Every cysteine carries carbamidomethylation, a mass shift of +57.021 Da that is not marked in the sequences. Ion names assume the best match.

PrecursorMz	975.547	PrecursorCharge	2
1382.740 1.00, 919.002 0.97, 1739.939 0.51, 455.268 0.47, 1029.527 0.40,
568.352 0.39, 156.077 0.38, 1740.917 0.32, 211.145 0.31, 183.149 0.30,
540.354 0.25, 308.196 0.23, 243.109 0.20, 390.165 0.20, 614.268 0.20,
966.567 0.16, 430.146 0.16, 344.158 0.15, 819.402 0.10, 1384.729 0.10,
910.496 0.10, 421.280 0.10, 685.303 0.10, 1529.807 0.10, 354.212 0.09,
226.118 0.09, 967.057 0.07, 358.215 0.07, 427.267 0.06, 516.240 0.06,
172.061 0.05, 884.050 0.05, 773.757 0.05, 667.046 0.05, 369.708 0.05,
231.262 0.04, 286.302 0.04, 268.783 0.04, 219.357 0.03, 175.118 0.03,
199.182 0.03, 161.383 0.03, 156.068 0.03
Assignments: {"y1 +H": 156.077, "y2 +S": 243.109, "y3 +T": 344.158, "y7": 819.402, "y9 +PL": 1029.527, "y12 +PQK": 1382.740, "y13 +F": 1529.807, "y15 +PL": 1739.939, "y16²⁺ +P": 919.002, "b2 +IP": 211.145, "b3 +P": 308.196, "b4 +L": 421.280, "b5 +F": 568.352, "y16-NH3²⁺": 910.496, "a2": 183.149, "a5": 540.354, "int. PQ": 226.118, "int. PQK": 354.212, "int. PLF": 358.215, "int. PPLF": 455.268}
What it could be:
* IPPLFPQKPLSLFQTSH (prob. 0.99)
Modifications: none; Monoisotopic mass: 1949.0775 Da; Bonds covered: 10 of 16; Protein's organism: Homo sapiens

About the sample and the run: Sample from Homo sapiens. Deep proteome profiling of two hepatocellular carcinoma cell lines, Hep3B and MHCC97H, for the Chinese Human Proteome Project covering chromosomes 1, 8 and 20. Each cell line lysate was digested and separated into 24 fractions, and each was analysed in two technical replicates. The peptide ions were fragmented by HCD.